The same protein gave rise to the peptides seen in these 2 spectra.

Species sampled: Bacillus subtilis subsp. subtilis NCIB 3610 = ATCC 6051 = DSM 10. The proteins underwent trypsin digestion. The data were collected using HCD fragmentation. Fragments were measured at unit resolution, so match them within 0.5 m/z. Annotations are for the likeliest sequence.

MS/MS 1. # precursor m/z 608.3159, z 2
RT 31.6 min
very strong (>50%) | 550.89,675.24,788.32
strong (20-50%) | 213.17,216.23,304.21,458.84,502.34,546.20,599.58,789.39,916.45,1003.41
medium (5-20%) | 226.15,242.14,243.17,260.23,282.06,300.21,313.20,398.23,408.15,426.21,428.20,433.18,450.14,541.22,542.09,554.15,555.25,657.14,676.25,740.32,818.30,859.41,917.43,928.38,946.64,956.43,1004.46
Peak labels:
  550.89 y9++
  788.32 y6
  675.24 y5
  1003.41 y8
  304.21 y2
  789.39 y6 iso1
  916.45 y7
  546.20 y4
  458.84 y7++
  502.34 y8++
  213.17 b2
  599.58 prec-H2O++
  1004.46 y8 iso1
  300.21 b3
  676.25 y5 iso1
  917.43 y7 iso1
  282.06 b3-H2O
  433.18 y3
  657.14 y5-H2O
  428.20 b4
  541.22 b5
First choice: DPSKLELEER, probability 99%

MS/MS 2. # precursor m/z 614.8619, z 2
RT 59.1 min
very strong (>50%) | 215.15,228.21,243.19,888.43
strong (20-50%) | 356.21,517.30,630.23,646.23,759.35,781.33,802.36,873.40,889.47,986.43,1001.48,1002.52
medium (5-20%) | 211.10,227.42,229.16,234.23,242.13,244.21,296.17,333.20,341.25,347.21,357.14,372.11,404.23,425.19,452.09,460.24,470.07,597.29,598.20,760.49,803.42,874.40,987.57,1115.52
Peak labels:
  243.19 b2
  215.15 a2
  802.36 y8
  873.40 y9
  986.43 y10
  356.21 b3
  646.23 y6
  1115.52 y11
  987.57 y10 iso1
  874.40 y9 iso1
  347.21 y3
  803.42 y8 iso1
  234.23 y2
  460.24 y4
First choice: LELAGVADILSK, probability 99%

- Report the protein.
  Small ribosomal subunit protein uS5 (rpsE, P21467).

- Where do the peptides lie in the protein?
  DPSKLELEER (5-14), LELAGVADILSK (115-126).

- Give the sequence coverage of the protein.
  Coverage by residue: 22 of 166 (13%).